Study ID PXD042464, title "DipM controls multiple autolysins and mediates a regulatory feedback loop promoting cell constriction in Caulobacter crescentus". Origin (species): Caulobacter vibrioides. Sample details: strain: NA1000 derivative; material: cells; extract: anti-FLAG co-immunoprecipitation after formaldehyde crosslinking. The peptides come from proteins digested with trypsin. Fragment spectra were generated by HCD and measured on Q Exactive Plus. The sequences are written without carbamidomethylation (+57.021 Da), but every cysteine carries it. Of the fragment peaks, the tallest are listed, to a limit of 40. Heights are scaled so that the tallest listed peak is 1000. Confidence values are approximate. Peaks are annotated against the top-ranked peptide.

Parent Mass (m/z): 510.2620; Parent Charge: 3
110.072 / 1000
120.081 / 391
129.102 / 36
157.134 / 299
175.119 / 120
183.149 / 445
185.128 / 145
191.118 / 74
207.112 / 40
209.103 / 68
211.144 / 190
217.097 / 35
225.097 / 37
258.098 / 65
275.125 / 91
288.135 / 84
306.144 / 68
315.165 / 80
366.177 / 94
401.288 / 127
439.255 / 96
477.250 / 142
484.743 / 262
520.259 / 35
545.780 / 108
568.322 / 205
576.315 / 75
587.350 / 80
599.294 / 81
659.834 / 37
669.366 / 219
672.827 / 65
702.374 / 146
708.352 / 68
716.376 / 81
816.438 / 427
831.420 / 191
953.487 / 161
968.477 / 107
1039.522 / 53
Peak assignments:
- imm. H, 110.072
- imm. F, 120.081
- a2, 157.134
- y1, 175.119
- b2, 185.128
- int AH, 209.103
- int AFS-18, 288.135
- int AFS, 306.144
- y3, 401.288
- y8(2+), 484.743
- y9(2+), 520.259
- y5, 587.350
- y11(2+), 599.294
- y12(2+), 672.827
- y6, 702.374
- y13(2+), 708.352
- y7, 831.420
- y8, 968.477
- y9, 1039.522
Assignment: IAFSAAHEDADIIR, probability 99%
Mods: none | Elemental formula: C67H105N19O22 | Monoisotopic mass: 1527.7682 Da | Precursor mass error: -2.6 ppm | Matched intensity: 55% | Backbone bonds with an ion: 10 of 13 | Protein's organism: Caulobacter vibrioides | Observed mass: 1527.764 Da